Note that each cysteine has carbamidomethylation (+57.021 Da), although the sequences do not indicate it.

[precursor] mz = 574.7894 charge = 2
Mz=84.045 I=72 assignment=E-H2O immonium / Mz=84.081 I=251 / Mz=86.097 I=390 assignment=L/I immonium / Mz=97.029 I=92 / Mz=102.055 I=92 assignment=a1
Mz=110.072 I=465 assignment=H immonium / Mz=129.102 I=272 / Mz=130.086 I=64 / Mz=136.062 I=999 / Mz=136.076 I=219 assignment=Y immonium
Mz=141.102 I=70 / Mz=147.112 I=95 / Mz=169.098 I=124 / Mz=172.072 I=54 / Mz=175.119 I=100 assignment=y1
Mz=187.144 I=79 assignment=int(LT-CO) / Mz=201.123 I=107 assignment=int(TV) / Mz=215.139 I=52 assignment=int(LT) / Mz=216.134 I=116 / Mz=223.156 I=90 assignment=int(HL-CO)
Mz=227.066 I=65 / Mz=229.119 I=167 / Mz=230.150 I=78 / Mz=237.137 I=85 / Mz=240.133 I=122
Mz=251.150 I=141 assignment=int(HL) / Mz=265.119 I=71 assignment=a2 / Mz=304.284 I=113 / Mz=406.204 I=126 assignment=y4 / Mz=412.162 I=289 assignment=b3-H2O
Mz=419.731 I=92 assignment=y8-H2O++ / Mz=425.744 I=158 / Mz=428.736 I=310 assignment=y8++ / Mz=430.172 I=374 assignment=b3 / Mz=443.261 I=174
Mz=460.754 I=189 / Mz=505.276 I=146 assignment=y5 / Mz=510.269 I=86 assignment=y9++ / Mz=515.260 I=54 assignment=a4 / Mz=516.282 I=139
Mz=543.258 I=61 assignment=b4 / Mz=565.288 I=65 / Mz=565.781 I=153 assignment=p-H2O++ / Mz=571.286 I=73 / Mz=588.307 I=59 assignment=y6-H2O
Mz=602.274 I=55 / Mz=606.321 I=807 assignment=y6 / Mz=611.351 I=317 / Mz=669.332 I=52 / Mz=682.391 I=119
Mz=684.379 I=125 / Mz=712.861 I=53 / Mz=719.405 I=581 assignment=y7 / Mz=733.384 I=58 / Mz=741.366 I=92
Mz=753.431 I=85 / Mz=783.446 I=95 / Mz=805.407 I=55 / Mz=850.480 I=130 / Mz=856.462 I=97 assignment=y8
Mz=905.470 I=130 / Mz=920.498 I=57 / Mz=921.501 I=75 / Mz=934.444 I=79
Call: EYHLTVSSGR
Assignment confidence: 99%
Modified residues: none
Elemental formula: C49H77N15O17
Calculated monoisotopic mass: 1147.5622 Da
Precursor error: +1.8 ppm
Matched intensity: 50%
Cleavages seen: 7 of 9
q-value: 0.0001
Source protein: Nucleosome assembly protein (Nap) protein (TGGT1_244110, S7UG11)
Protein positions: 570-579
Observed mass: 1147.564 Da
Stretches of unproven order: S7-G9
Further peaks fit a co-eluting peptide: VEAPAAPAPGAAK, charge 2, m/z 575.32; its peaks: y1 147.11, b2 229.12, y5 443.26, y7 611.35, y8 682.39, y9 753.43, y10 850.48

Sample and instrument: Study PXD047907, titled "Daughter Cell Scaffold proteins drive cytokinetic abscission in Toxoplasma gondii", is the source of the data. The sample under study is from Toxoplasma gondii GT1. Sample conditions: material: tachyzoites. Digestion: trypsin. The instrument was Q Exactive.